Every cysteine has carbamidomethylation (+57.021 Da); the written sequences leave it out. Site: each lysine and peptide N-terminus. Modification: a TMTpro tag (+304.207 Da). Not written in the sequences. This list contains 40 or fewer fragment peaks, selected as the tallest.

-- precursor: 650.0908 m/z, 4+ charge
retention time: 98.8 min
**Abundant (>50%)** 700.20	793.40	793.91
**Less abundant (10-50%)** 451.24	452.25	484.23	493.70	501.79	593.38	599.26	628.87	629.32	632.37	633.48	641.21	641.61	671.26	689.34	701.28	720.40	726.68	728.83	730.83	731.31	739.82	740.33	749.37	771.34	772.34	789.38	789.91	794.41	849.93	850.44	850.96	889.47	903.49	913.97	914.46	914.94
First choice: VIDGMTVVHSIELQATDGHDR 99%
Formula: C104[13C]7H182N30[15N]2O37S | Calculated mass: 2596.3240 Da | Mass error: +3.9 ppm | Bond coverage: 13 of 20 | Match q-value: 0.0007
Peak identities:
- y4+, 484.23
- y5+, 599.26
- b9++, 628.87
- b3+, 632.37
- b4+, 689.34
- y6+, 700.20
- y6+ isotope, 701.28
- b11++, 728.83
- y13++, 739.82
- y7+, 771.34
- y7+ isotope, 772.34
- y14++, 789.38
- b12++, 793.40
- b13++, 850.44
- y16++, 889.47
- b6-H2O+, 903.49
- b14++, 914.46

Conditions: This one is from Macaca mulatta. Experimental condition: run type: fraction series; material: seminal fluid; mixed conditions: pre-THC, moderate THC, heavy THC and post-discontinuation samples plus pooled reference. Protein digestion was performed with trypsin. Instrument | Orbitrap Fusion. Fragments were measured at unit resolution, so match them within 0.5 m/z.